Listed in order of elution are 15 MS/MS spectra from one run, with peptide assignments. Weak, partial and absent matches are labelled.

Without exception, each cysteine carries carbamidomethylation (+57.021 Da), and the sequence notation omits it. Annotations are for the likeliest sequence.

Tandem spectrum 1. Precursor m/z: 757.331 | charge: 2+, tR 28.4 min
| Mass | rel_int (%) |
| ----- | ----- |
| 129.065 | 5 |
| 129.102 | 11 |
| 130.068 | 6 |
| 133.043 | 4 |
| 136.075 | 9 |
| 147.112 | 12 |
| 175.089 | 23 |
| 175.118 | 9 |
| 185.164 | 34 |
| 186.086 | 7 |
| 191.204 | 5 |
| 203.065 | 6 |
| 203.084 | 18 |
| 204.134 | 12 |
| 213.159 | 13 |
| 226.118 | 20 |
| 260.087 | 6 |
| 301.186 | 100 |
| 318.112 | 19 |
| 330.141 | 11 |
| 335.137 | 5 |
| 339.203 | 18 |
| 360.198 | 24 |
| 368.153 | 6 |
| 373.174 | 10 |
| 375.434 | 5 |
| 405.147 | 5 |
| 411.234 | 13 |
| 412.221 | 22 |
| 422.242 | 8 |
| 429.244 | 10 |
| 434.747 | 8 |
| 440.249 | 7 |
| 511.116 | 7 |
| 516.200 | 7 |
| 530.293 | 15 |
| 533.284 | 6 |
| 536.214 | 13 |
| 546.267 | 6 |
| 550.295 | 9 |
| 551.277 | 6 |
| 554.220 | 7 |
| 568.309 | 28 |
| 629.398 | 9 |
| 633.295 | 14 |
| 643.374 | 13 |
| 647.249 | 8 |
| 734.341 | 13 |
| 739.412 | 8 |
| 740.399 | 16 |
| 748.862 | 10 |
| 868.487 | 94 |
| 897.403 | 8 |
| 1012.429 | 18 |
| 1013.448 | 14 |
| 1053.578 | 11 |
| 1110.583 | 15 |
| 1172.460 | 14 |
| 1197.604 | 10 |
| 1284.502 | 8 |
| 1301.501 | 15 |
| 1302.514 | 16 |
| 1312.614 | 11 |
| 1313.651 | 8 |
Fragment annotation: y1 +R at 175.118, y3 +GQ at 360.198, y5 +AD at 546.267, y6 +S at 633.295, y7 +T at 734.341, y8 +Y at 897.403, y9 +S[Formyl] at 1012.429, y10 +C at 1172.460, y11 +E at 1301.501, b2 +VI at 213.159, a2 at 185.164, immonium C(cam) at 133.043, immonium Y at 136.075, y11 isotope at 1302.514
Best candidate: VIECS[Formyl]YTSADGQR
Certainty: 90%

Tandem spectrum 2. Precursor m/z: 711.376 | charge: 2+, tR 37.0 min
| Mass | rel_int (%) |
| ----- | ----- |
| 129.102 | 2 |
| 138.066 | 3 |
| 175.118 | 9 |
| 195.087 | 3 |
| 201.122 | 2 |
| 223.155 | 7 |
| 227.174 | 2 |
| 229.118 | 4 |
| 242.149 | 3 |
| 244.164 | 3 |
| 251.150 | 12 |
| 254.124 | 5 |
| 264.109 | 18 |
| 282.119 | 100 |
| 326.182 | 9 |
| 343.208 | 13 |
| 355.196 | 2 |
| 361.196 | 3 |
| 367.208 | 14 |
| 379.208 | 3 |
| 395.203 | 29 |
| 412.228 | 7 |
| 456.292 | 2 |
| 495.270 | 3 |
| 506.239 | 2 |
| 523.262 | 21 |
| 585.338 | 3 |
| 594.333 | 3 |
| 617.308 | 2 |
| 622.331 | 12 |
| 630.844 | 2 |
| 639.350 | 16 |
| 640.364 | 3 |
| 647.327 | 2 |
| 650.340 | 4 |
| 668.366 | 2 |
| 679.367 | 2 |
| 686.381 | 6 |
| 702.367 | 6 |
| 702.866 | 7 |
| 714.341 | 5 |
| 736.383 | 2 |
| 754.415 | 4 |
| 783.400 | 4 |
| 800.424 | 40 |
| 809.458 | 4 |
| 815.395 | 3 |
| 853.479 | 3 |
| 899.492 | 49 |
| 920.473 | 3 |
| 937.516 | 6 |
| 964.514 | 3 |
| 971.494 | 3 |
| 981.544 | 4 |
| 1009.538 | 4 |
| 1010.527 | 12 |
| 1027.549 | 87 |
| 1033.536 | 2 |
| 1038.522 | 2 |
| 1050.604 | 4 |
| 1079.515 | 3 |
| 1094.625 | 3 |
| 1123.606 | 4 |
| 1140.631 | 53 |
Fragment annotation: y1 +R at 175.118, y3 +PA at 343.208, y4 +L at 456.292, y5 +T[Formyl] at 585.338, y6 +T at 686.381, y7 +N at 800.424, y8 +V at 899.492, y9 +Q at 1027.549, y10 +L at 1140.631, y11++ +H at 639.350, b3 +SGH at 282.119, b4 +L at 395.203, b5 +Q at 523.262, b6 +V at 622.331, y3-NH3 at 326.182, y6-H2O at 668.366, y7-NH3 at 783.400, y9-H2O at 1009.538, y9-NH3 at 1010.527, y10-NH3 at 1123.606, b3-H2O at 264.109, b5-NH3 at 506.239, a3 at 254.124, a4 at 367.208, a5 at 495.270, a6 at 594.333, precursor-H2O++ at 702.367, precursor-NH3++ at 702.866, int. GH at 195.087, int. HL-CO at 223.155, int. LQ at 242.149, int. HL at 251.150, int. HLQ at 379.208
Best candidate: SGHLQVNTT[Formyl]LPAR
Certainty: 85%
Other possibilities: SGHLQVNT[Formyl]TLPAR (confidence 5%)
Too few site-determining ions to place the modification firmly.

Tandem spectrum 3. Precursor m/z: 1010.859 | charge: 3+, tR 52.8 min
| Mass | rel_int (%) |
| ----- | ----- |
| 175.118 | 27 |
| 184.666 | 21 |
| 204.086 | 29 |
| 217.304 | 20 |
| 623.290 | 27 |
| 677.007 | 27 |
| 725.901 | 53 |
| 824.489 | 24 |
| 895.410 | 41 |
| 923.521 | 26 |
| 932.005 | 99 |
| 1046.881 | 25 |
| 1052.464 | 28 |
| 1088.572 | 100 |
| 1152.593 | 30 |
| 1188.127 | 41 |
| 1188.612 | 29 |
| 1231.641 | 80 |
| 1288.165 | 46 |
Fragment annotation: y1 +R at 175.118, y14++ at 725.901, y18++ at 932.005, y22++ at 1088.572, y23++ +Q at 1152.593, y24++ +A at 1188.127, y25++ +S at 1231.641, y26++ +L at 1288.165, b10-NH3 at 895.410
Best candidate: AAQGQLSAQGGAQPSVEAPAAPRPTATQLTR
Certainty: 90%

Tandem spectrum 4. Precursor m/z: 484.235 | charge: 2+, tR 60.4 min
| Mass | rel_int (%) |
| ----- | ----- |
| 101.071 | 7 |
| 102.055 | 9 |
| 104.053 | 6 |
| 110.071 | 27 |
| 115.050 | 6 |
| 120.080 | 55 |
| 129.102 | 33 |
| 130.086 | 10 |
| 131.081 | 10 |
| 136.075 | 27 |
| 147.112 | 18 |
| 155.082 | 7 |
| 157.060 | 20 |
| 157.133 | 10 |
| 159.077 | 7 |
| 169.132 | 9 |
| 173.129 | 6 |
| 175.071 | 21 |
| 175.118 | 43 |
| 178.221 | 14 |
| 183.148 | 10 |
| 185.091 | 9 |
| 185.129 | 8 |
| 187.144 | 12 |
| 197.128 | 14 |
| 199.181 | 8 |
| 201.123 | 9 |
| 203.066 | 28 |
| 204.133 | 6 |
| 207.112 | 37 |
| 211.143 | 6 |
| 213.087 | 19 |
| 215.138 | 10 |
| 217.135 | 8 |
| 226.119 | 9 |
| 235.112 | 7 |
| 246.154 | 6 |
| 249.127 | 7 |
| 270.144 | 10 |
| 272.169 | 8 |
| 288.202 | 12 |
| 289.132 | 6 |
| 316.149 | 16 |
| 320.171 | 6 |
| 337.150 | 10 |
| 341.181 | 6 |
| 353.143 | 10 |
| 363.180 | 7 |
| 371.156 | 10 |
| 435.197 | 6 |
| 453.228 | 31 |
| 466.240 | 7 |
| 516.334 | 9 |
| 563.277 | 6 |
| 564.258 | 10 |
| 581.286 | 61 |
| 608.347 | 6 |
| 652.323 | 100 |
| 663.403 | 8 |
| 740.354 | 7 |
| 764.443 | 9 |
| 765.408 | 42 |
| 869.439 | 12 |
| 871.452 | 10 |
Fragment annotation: y1 +R at 175.118, y3 +FM at 453.228, y4 +Q at 581.286, y5 +A at 652.323, y6 +L at 765.408, b2 +SD at 203.066, b3 +L at 316.149, y2-NH3 at 289.132, y4-H2O at 563.277, y4-NH3 at 564.258, a2 at 175.071, int. LA-CO at 157.133, int. LA at 185.129, immonium Q at 101.071, immonium M at 104.053, immonium F at 120.080
Best candidate: SDLAQFMR
Certainty: 99%

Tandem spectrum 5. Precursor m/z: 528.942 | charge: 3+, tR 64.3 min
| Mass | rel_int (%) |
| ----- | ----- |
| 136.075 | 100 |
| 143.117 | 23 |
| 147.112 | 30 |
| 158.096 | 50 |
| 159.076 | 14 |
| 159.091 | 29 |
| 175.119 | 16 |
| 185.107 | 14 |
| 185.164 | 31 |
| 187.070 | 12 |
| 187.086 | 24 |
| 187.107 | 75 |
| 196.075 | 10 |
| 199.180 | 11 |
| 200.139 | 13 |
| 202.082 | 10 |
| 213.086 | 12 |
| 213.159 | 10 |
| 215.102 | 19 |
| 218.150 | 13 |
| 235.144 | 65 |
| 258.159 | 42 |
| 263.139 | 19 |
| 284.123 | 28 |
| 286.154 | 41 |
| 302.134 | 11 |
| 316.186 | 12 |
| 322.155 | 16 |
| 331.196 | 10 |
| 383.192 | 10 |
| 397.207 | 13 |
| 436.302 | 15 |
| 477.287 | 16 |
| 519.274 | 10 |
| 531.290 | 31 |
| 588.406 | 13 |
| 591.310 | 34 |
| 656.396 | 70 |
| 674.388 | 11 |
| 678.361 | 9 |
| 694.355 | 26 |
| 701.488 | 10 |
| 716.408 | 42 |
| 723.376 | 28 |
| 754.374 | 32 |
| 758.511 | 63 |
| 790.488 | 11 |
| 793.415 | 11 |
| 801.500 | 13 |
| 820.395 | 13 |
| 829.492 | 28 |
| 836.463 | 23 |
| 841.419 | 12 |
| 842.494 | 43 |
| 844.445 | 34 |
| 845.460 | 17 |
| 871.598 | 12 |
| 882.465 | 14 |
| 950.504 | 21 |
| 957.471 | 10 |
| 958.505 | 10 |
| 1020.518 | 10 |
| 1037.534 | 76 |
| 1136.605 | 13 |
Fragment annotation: y1 +K at 147.112, y2 +A at 218.150, y7 at 723.376, y8 +I at 836.463, y9 +N at 950.504, y10 +S at 1037.534, y10++ at 519.274, y11 +V at 1136.605, b2 +VW at 286.154, y2-H2O at 200.139, y10-NH3 at 1020.518, b7-H2O at 844.445, a2 at 258.159, immonium Y at 136.075, immonium W at 159.091
Best candidate: VWYVSNID[Dehydrated]GTHIAK
Certainty: 60%
Other possibilities: VWYVSNIDGT[Dehydrated]HIAK (confidence 25%)
Too few site-determining ions to place the modification firmly.

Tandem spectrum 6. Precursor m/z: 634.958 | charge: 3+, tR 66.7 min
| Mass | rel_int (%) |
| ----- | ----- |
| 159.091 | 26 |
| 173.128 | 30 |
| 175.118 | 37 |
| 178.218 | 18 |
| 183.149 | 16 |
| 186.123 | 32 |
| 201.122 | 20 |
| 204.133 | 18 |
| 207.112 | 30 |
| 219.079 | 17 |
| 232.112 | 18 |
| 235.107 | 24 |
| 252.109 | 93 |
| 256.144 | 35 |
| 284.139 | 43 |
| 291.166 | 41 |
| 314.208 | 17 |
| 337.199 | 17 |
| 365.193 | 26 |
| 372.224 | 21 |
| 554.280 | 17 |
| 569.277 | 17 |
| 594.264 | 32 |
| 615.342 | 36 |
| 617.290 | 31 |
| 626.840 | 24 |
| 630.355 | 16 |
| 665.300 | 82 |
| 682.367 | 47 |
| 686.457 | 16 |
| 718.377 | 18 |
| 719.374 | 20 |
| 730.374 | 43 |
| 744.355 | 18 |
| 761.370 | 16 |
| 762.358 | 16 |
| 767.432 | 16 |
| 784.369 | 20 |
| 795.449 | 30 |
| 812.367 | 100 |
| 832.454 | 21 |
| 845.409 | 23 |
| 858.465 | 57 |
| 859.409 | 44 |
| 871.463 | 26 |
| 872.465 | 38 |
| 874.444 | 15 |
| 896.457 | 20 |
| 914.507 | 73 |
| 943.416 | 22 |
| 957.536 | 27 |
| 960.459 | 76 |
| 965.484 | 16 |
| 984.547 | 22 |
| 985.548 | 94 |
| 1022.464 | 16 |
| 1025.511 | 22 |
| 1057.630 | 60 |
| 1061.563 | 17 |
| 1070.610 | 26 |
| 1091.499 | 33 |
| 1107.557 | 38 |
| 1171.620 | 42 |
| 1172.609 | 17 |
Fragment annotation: y5 at 615.342, y6 +D at 730.374, y7 +E at 859.409, y8 +T at 960.459, y9 +M at 1091.499, b3 +GGH at 252.109, b4 +I at 365.193, b6 +ND at 594.264, b7 +A at 665.300, b8 +F at 812.367, b9 +M at 943.416, a4 at 337.199, a8 at 784.369
Best candidate: GGHINDAFMTEDERLTP
Certainty: 99%

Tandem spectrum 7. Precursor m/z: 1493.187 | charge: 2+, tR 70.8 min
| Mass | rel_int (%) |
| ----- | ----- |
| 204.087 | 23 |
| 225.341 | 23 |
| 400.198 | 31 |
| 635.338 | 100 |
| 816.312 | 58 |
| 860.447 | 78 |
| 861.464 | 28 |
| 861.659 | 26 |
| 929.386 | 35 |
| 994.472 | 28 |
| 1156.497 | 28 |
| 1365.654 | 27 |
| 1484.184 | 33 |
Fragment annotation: y5 at 635.338, y7 +PQ at 860.447, b7 at 816.312, b8 +I at 929.386, precursor-NH3++ at 1484.184
Best candidate: GFHTEEDIGGLHATIECEQPQPDLYK selected as M+1
Certainty: 60%

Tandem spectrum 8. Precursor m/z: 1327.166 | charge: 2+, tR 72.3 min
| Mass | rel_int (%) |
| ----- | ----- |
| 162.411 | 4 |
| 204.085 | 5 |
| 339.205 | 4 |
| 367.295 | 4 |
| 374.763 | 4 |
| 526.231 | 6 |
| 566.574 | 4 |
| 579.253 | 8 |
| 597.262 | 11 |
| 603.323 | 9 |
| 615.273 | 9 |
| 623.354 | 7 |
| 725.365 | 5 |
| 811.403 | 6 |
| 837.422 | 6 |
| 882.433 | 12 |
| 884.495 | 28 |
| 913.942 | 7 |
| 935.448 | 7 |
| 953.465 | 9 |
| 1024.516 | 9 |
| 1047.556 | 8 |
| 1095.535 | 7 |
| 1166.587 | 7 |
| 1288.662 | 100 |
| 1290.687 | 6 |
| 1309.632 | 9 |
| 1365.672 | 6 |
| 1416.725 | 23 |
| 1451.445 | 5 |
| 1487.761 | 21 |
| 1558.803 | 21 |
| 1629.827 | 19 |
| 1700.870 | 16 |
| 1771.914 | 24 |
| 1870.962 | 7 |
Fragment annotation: y6 at 603.323, y9 +PAL at 884.495, y10 +Y at 1047.556, y13 +PGS at 1288.662, y14 +Q at 1416.725, y15 +A at 1487.761, y16 +A at 1558.803, y17 +A at 1629.827, y18 +A at 1700.870, y19 +A at 1771.914, y20 +V at 1870.962, b8 at 615.273, b11 +PAV at 882.433, b12 +A at 953.465, b13 +A at 1024.516, b14 +A at 1095.535, b15 +A at 1166.587, b17 +AQ at 1365.672, b7-H2O at 526.231, b8-H2O at 597.262, b12-H2O at 935.448, int. APAV at 339.205
Best candidate: ASGPSGSAPAVAAAAAQPGSYPALSAQAAR
Certainty: 90%

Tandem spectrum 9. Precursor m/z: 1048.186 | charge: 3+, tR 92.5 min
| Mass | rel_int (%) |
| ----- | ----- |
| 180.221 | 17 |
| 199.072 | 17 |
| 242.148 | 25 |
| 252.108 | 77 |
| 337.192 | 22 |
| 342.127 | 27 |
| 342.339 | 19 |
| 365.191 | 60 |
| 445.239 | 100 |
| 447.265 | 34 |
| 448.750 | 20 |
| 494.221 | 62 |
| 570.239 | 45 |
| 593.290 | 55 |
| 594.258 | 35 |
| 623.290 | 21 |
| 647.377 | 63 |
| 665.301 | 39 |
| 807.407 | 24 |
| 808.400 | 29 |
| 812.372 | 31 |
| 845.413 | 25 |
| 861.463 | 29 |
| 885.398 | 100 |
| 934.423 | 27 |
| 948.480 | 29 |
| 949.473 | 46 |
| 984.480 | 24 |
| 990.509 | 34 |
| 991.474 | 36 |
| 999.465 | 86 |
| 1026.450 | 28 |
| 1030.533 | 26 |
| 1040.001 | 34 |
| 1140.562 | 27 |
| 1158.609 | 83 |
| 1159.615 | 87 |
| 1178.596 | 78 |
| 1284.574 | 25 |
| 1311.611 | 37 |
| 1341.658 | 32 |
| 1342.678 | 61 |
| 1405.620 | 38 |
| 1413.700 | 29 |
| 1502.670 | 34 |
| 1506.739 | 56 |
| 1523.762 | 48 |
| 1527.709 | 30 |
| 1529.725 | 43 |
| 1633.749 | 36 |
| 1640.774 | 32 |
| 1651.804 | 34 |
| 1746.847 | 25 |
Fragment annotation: y4 at 447.265, y6 +TV at 647.377, y9 +EDV at 990.509, y11 +ST at 1178.596, y12 +Y at 1341.658, y14 +DA at 1527.709, y15 +I at 1640.774, y18++ +PDE at 991.474, b7 at 861.463, b8 +S at 948.480, b10 +PL at 1158.609, y17-NH3++ at 934.423, b6-H2O++ at 365.191, int. PDE at 342.127, int. PDEID at 570.239, b10 isotope at 1159.615
Best candidate: KLDNYLNSPLPDEIDAYSTEDVTVSGRK selected as M+3
Certainty: 90%

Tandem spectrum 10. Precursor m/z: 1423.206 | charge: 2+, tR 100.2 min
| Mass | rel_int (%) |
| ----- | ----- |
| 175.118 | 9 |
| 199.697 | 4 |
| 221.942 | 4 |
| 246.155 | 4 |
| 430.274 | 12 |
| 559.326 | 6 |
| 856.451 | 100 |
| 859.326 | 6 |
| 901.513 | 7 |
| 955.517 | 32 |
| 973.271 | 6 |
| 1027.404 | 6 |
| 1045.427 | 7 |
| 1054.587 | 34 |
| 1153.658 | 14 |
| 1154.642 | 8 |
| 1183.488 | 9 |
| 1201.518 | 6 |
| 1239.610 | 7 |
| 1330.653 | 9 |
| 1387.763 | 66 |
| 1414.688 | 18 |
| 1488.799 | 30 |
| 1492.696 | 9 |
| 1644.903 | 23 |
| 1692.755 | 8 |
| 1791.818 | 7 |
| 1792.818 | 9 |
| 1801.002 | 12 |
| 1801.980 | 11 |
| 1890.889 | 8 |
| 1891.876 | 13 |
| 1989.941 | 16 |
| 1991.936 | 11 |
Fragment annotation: none made
Best candidate: no reliable match

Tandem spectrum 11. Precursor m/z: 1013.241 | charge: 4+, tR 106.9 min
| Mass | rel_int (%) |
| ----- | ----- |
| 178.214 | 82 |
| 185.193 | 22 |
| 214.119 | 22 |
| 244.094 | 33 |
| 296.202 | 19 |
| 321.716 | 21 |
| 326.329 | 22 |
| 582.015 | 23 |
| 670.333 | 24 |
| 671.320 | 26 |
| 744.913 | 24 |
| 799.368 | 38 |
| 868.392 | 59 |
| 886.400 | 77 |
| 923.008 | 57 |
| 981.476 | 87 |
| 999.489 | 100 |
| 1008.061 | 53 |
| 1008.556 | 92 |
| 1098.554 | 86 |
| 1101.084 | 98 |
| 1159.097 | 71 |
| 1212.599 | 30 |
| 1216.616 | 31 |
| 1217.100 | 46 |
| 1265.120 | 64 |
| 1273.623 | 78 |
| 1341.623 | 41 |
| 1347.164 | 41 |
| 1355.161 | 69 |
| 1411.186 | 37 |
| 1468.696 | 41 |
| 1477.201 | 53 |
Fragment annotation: y15++ at 923.008, y17++ +GI at 1008.061, y19++ +GE at 1101.084, y22++ +DDN[Deamidated] at 1273.623, y23++ +Y at 1355.161, b6 at 670.333, b7 +E at 799.368, b8 +S at 886.400, b9 +L at 999.489, b10 +V at 1098.554, b11 +N at 1212.599, b12 +E at 1341.623, b12++ at 671.320, y22-NH3++ at 1265.120, y24-NH3++ at 1411.186, b8-H2O at 868.392, b9-H2O at 981.476, int. NV at 214.119, int. NE at 244.094, y17++ isotope at 1008.556
Best candidate: FAHTNVESLVNEYDDN[Deamidated]GEGIILFRPSHLTNKFEDK
Certainty: 40%

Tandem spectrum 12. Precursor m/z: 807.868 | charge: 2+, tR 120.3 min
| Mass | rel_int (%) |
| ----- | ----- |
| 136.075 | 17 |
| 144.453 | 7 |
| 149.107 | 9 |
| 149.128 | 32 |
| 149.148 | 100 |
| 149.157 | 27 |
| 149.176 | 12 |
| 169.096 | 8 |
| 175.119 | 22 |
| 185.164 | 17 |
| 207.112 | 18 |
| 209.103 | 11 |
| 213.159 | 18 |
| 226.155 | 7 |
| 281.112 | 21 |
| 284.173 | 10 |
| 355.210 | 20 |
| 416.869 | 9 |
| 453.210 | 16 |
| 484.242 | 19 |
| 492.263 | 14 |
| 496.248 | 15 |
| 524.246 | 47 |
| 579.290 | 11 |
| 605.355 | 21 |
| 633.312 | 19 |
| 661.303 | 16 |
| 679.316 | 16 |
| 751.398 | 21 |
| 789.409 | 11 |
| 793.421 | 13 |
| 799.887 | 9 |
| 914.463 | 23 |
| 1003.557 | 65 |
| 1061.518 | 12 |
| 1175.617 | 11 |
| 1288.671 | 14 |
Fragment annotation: y2 +FD at 281.112, b2 +AP at 169.096, b8 at 751.398, b9 +Y at 914.463, b10 +F at 1061.518, immonium Y at 136.075
Best candidate: APVPTGEVYFADSFD
Certainty: 85%

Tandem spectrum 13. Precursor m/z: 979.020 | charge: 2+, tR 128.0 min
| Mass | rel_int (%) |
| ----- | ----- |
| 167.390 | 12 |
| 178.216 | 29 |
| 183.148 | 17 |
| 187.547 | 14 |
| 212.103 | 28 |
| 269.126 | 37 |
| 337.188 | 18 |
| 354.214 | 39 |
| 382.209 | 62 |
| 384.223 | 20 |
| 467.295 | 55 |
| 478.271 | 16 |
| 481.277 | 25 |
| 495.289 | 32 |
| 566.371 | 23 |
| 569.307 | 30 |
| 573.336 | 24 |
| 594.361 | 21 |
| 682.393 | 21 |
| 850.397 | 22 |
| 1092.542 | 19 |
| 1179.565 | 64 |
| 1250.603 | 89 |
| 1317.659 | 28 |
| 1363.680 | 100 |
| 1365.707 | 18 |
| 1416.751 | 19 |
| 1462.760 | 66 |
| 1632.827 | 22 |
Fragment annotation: y7 at 850.397, y9 +LE at 1092.542, y10 +S at 1179.565, y11 +A at 1250.603, y12 +I at 1363.680, y13 +V at 1462.760, y15 +GL at 1632.827, b4 at 382.209, b5 +L at 495.289, b6 +V at 594.361, b5-NH3 at 478.271, a2 at 183.148, a4 at 354.214, a5 at 467.295, int. PN at 212.103, int. PNG at 269.126, int. NGLV at 384.223, int. PNGLV at 481.277
Best candidate: LPNGLVIASLENYS[Formyl]PVSR
Certainty: 20%
Other possibilities: LPNGLVIASLENYSPVS[Formyl]R (confidence 20%)
Too few site-determining ions to place the modification firmly.

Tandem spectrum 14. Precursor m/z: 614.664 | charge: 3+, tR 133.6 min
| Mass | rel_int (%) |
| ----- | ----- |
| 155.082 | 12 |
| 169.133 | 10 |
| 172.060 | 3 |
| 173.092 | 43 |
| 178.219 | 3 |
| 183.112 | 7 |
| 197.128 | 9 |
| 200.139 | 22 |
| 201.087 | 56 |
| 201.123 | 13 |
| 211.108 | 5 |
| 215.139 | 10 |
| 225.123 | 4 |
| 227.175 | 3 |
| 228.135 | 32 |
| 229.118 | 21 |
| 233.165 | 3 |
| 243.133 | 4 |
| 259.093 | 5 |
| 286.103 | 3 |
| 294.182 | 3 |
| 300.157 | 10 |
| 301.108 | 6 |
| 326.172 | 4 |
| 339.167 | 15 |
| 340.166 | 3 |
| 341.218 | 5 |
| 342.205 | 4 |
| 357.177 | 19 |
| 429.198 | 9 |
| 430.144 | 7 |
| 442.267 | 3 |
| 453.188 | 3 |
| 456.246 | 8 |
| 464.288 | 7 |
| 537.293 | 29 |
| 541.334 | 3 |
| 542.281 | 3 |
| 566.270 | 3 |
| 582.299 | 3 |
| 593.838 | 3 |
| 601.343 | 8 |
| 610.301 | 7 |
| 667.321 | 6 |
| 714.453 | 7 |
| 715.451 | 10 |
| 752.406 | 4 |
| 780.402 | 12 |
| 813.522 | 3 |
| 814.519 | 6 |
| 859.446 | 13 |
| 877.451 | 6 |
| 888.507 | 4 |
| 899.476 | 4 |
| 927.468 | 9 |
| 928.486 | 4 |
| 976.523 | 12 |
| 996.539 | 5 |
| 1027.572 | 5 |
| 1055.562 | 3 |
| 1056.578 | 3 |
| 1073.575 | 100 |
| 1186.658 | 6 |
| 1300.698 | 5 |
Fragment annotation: y2 +FK at 294.182, y4 +GL at 464.288, y5 +H at 601.343, y7 +T[Formyl]F at 877.451, y8 +V at 976.523, y9 +P at 1073.575, y9++ at 537.293, y10 +I at 1186.658, y10++ at 593.838, y11 +N at 1300.698, b2 +AE at 201.087, b3 +V at 300.157, b4 +E at 429.198, b5 +I at 542.281, y7-H2O at 859.446, y9-H2O at 1055.562, a2 at 173.092, int. PV-CO at 169.133, int. PV at 197.128, int. IN-CO at 200.139, int. EV-CO at 201.123, int. EV-H2O at 211.108, int. EI-CO at 215.139, int. EI-H2O at 225.123, int. IN at 228.135, int. EV at 229.118, int. EI at 243.133, int. PVT[Formyl] at 326.172, int. EIN-H2O at 339.167, int. INI at 341.218, int. VEI at 342.205, int. EIN at 357.177, int. VEIN at 456.246, int. PVT[Formyl]FH at 610.301, int. PVT[Formyl]FHG at 667.321
Best candidate: AEVEINIPVT[Formyl]FHGLFK
Certainty: 90%

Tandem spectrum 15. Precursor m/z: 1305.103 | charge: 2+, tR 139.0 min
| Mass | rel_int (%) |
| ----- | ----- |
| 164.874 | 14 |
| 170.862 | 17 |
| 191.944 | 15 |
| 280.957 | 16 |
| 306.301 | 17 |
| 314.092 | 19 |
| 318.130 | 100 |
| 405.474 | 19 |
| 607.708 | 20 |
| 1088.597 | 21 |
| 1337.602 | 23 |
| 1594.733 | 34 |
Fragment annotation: y3 +PSD at 318.130, b12 at 1337.602, b14 +QE at 1594.733
Best candidate: VFVHGDDLSGFYQEIDENILPSD
Certainty: 60%

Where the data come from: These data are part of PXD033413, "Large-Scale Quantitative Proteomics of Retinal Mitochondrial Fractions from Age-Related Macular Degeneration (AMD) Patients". The sample material stems from Homo sapiens. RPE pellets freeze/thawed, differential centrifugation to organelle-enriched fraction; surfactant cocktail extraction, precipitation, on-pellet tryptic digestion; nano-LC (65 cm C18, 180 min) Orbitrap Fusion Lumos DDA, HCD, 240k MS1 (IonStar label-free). Sample details: material: retinal pigment epithelium, organelle-enriched fraction; clinical group: early AMD (Minnesota Grading System stage 2). The peptides come from proteins digested with trypsin. The instrument used was Orbitrap Fusion Lumos.